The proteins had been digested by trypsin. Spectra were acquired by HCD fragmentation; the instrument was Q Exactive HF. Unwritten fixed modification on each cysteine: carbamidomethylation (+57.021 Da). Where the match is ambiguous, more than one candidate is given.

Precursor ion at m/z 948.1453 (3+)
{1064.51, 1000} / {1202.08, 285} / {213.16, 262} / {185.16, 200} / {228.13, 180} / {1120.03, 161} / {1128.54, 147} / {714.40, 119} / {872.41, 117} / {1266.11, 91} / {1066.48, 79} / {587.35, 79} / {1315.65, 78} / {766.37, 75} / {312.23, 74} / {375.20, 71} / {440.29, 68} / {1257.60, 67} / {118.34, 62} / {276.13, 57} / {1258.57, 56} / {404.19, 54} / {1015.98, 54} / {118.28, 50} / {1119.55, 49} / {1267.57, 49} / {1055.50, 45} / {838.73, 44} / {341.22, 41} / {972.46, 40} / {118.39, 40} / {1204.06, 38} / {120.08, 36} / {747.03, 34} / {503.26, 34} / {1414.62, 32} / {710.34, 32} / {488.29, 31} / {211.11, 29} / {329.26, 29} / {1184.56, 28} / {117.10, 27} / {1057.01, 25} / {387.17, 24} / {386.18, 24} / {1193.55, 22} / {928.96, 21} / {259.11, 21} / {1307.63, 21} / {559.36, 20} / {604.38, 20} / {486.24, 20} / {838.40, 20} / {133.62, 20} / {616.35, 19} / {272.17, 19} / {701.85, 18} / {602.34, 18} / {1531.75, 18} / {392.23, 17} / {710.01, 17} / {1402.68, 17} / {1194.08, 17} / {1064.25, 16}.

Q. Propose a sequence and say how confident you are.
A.
* VIVQFQPSSIPDEWGTTQDGQTRPR: 99%

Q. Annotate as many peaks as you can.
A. 1064.51 is y(19)++ | 1202.08 is y(21)++ | 213.16 is b(2)+ | 185.16 is a(2)+ | 228.13 is int VQ | 1120.03 is y(20)-NH3++ | 1128.54 is y(20)++ | 714.40 is y(6)+ | 872.41 is y(15)++ | 1266.11 is y(22)++ | 587.35 is b(5)+ | 1315.65 is y(23)++ | 766.37 is y(13)++ | 312.23 is b(3)+ | 375.20 is int VQF | 440.29 is b(4)+ | 1257.60 is y(22)-NH3++ | 276.13 is int QF | 404.19 is int QFQ | 1015.98 is y(18)++ | 1119.55 is y(20)-H2O++ | 1055.50 is y(19)-H2O++ | 341.22 is int IVQ | 972.46 is y(17)++ | 120.08 is Imm-F | 503.26 is int VQFQ | 488.29 is int IVQF | 1193.55 is y(21)-NH3++ | 928.96 is y(16)++ | 559.36 is a(5)+ | 272.17 is y(2)+ | 701.85 is y(12)++ | 1531.75 is y(13)+ | 1402.68 is y(12)+

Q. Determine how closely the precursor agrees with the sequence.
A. The m/z calculates to 948.1421, so the error is +3.3 ppm.

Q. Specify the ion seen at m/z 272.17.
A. m/z 272.17 is due to y(2)+, that is, the last 2 residues (PR), charge 1+.